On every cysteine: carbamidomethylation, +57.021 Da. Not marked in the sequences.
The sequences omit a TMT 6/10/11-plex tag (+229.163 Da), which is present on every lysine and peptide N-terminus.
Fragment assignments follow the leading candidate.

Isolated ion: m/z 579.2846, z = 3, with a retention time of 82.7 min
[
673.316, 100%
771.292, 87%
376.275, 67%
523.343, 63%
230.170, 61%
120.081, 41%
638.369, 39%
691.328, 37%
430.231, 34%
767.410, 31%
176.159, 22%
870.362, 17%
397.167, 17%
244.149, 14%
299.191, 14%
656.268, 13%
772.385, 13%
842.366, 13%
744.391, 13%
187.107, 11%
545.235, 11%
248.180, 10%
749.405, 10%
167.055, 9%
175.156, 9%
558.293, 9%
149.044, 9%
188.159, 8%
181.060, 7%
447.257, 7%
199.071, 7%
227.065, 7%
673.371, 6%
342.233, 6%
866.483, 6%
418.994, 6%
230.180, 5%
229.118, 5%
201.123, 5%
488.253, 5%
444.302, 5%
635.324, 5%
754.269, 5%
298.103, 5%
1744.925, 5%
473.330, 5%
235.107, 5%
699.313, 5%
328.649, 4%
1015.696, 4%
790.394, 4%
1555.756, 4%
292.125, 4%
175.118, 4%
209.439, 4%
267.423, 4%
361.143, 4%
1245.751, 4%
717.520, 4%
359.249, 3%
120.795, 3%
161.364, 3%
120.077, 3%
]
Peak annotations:
mz,ion
376.28,y1
523.34,y2
638.37,y3
767.41,y4
866.48,y5
397.17,b1
656.27,b3
771.29,b4
870.36,b5
359.25,y1-17
749.41,y4-18
430.23,b2-98
558.29,b3-98
673.32,b4-98
754.27,b4-17
772.39,b5-98
842.37,a5
201.12,int VE-28
229.12,int VE
120.08,Imm-F
230.17,tag ion
Hits:
- S(ph)MQDVVEDFK | very strong
PTMs: phosphorylation on S1
Molecular formula: C67[13C]8H121N14[15N]2O26PS
Bonds covered: 8 of 9
Organism: Homo sapiens

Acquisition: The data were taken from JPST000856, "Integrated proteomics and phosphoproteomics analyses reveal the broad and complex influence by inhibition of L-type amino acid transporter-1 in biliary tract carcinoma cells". The sample originates from Homo sapiens. The sample: strain: KKU-213; material: biliary tract cancer cells; extract: IMAC phosphopeptide enrichment. The proteins underwent trypsin digestion. Instrument of acquisition: Q Exactive.